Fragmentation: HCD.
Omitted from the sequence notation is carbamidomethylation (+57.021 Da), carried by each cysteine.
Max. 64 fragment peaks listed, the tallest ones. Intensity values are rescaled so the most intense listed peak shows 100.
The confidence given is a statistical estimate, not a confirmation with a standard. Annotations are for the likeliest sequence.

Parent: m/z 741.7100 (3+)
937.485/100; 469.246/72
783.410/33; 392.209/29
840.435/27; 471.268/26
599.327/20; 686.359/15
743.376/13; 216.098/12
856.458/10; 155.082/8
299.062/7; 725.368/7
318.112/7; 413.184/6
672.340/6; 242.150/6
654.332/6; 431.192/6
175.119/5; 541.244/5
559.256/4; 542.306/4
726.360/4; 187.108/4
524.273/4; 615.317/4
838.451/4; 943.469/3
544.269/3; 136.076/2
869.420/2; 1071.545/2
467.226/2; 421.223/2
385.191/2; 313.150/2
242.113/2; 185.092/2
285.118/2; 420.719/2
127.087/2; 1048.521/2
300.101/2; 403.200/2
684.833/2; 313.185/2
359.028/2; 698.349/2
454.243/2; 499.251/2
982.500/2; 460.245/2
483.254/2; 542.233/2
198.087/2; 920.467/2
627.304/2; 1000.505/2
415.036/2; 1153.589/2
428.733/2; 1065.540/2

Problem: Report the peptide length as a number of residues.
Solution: 23 amino acid residues.

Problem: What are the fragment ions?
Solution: internal PG-28 = 127.087; internal PG = 155.082; y1 = 175.119; internal PS = 185.092; internal SQ-18 = 198.087; internal SQ = 216.098; internal GPS = 242.113; internal IQ = 242.150; b3-18 = 300.101; internal SQP = 313.150; internal QLA = 313.185; b3 = 318.112; y8^2+ = 392.209; a4 = 403.200; b4-18 = 413.184; y9^2+ = 420.719; y9^2+ M+1 = 421.223; b4 = 431.192; y4-17 = 454.243; y10-18^2+ = 460.245; internal PGPSGA = 467.226; y10^2+ = 469.246; y4 = 471.268; y11-18^2+ = 524.273; b5-18 = 541.244; b5-17 = 542.233; y5 = 542.306; b5 = 559.256; y6 = 599.327; b6-18 = 654.332; b6 = 672.340; y7 = 686.359; b7-18 = 725.368; b7 = 743.376; y8 = 783.410; b8-18 = 838.451; y9 = 840.435; b8 = 856.458; y10-17 = 920.467; y10 = 937.485; b10-18 = 982.500; b10 = 1000.505; y11-17 = 1048.521; y11 = 1065.540; b11 = 1071.545

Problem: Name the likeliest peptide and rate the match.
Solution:
1. Q[Deamidated]GMIQLALSGASQPGPSGAPAQR - confident

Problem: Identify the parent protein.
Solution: Reticulophagy regulator 3 (RETREG3, Q86VR2), residues 403 to 425.

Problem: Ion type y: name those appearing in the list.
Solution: y1, y4, y5, y6, y7, y8, y9, y10 and y11.